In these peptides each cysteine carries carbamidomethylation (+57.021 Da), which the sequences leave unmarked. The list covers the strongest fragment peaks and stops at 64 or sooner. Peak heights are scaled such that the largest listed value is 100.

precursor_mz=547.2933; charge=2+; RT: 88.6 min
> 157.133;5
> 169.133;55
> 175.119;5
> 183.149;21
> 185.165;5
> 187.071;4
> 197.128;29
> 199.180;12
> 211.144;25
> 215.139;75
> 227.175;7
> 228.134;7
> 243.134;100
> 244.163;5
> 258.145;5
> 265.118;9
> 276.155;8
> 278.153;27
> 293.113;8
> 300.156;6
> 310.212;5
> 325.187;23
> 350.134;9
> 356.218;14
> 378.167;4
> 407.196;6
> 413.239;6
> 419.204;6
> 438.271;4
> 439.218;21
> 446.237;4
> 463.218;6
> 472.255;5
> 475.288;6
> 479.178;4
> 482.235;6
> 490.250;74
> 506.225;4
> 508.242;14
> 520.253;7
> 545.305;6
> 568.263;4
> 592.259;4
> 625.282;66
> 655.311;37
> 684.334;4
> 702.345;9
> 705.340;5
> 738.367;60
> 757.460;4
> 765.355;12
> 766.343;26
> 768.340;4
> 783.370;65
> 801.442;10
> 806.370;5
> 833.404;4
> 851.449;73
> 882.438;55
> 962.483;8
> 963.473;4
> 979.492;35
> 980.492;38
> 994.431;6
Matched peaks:
| m/z | ion |
|---|---|
| 276.155 | y2 +EK |
| 439.218 | y3 +Y |
| 568.263 | y4 +E |
| 625.282 | y5 +G |
| 738.367 | y6 +L |
| 851.449 | y7 +I |
| 980.492 | y8 +E |
| 243.134 | b2 +LE |
| 356.218 | b3 +I |
| 258.145 | y2-18 |
| 962.483 | y8-18 |
| 963.473 | y8-17 |
| 482.235 | y8-17(2+) |
| 215.139 | a2 |
| 187.071 | internal-GE |
| 199.180 | internal-IL-28 |
| 227.175 | internal-IL |
| 265.118 | internal-EY-28 |
| 293.113 | internal-EY |
| 300.156 | internal-LGE |
| 350.134 | internal-GEY |
| 413.239 | internal-EILG |
| 463.218 | internal-LGEY |
| 479.178 | internal-GEYE |
Best match: LEILGEYEK - near certain
PTMs: none; Chemical formula: C50H80N10O17; Calculated mass: 1092.5703 Da; Precursor mass error: +1.6 ppm; Share of listed intensity explained: 47%; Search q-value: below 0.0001; Protein match: PLD phosphodiesterase domain-containing protein (aq_1852, O67704); Position in protein: 231-239; Taxon: Aquifex aeolicus; Observed mass: 1092.572 Da
Probably co-isolated: LPVQFTEMK (2+, m/z 546.79): b2 211.144, y2 278.153, b3 310.212, y3 407.196, b4 438.271, y4 508.242, y5 655.311, y6 783.370, y7 882.438, y8 979.492

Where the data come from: The specimen is from Aquifex aeolicus. Conditions of this sample: strain: VF5; material: cells; medium: SME mineral medium with thiosulfate under H2/CO2; time: late exponential phase; extract: total protein extract (5% SDS), S-Trap digestion. The proteins were cleaved with trypsin. Fragmentation was carried out by HCD, with Q Exactive as the instrument.